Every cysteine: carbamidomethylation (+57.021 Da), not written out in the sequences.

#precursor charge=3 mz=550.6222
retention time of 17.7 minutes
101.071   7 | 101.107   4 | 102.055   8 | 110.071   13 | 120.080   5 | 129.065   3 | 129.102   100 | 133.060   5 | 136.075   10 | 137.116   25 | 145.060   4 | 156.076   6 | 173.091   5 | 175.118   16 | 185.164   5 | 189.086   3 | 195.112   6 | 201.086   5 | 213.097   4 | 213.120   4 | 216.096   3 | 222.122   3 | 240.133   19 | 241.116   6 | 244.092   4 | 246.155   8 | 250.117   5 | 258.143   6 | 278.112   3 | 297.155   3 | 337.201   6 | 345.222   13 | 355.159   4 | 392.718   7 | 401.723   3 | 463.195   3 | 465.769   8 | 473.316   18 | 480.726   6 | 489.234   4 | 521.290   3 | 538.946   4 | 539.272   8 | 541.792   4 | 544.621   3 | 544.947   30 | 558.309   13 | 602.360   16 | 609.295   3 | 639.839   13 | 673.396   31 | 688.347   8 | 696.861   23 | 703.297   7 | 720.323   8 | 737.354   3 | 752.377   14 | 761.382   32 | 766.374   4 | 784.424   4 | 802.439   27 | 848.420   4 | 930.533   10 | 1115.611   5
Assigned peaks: 175.118 [y1], 246.155 [y2], 345.222 [y3], 473.316 [y4], 602.360 [y5], 673.396 [y6], 337.201 [y6++], 802.439 [y7], 401.723 [y7++], 930.533 [y8], 465.769 [y8++], 1115.611 [y10], 558.309 [y10++], 639.839 [y11++], 696.861 [y12++], 761.382 [y13++], 258.143 [b2], 720.323 [b6], 848.420 [b7], 489.234 [b8++], 784.424 [y7-H2O], 392.718 [y7-H2O++], 521.290 [y9-NH3++], 688.347 [y12-NH3++], 752.377 [y13-H2O++], 240.133 [b2-H2O], 241.116 [b2-NH3], 355.159 [b3-NH3], 703.297 [b6-NH3], 480.726 [b8-NH3++], 101.107 [a1], 544.621 [parent-H2O+++], 544.947 [parent-NH3+++], 173.091 [EA-CO internal], 201.086 [EA internal], 216.096 [EN-CO internal], 244.092 [EN internal], 250.117 [NY-CO internal], 278.112 [NY internal], 101.071 [immonium Q], 102.055 [immonium E], 136.075 [immonium Y]
Best hit: KENYGQKEAEKVAR
Confidence: high
Lower-ranked matches: none found
Chemical formula: C70H116N22O24
Precursor mass error: -5.2 ppm
Intensity explained: 66%
Bond coverage: 12 of 13
Protein: Farnesyl pyrophosphate synthase (FDPS, P14324)
Residues: 353-366

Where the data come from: Sample species: Homo sapiens. The sample: material: cell lysate; method: SILAC, Q Exactive; silac pair: MCF-10A vs MCF-7. How were the ions fragmented? By HCD.